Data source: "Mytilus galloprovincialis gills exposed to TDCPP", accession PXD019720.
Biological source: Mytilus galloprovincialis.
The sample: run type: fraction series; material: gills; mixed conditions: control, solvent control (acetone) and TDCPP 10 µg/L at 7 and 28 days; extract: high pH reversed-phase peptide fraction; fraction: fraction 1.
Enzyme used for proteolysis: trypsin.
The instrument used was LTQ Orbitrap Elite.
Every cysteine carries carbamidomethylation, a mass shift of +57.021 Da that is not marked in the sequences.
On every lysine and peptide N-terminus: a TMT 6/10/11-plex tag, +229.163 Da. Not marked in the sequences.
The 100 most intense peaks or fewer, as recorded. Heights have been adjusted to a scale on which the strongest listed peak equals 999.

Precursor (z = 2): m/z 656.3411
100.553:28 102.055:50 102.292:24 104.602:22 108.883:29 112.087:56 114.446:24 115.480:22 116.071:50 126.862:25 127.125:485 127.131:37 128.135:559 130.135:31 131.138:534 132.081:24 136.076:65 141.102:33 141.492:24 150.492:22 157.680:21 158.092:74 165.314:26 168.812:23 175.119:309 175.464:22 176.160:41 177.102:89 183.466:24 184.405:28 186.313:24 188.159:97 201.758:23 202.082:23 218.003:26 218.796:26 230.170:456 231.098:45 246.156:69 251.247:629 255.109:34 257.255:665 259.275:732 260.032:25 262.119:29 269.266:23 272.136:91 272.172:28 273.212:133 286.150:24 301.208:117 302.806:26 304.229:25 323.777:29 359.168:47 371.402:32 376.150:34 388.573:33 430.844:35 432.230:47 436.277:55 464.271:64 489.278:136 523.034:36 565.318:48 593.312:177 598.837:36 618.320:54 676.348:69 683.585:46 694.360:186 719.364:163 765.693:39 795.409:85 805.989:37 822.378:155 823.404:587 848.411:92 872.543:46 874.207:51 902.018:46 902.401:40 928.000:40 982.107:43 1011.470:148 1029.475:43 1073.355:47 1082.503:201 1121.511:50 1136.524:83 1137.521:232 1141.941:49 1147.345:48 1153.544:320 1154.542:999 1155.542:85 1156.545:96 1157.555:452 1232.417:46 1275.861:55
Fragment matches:
102.055	imm. E
112.087	imm. R-NH3
127.125	tag reporter
127.131	tag reporter
128.135	tag reporter
130.135	tag reporter
131.138	tag reporter
136.076	imm. Y
158.092	y1-NH3
175.119	y1
230.170	tag ion
272.136	y2-NH3
273.212	a1
301.208	b1
359.168	y3-NH3
436.277	a2
464.271	b2
489.278	y4
565.318	a3
593.312	b3
618.320	y5
676.348	b4-H2O
694.360	b4
719.364	y6
795.409	a5
823.404	b5
848.411	y7
1011.470	y8
Top hit: AYETEISNR (very high)
PTMs: only the fixed ones; Elemental formula: C53[13C]4H91N14[15N]O20; Precursor error: +0.5 ppm; Share of listed intensity explained: 42%; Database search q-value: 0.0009; Protein: WD repeat-containing protein 35 (MGAL_10B057887, A0A8B6BT49); Precursor neutral mass: 1310.668 Da; Order not fixed by the main ion series: I6-N8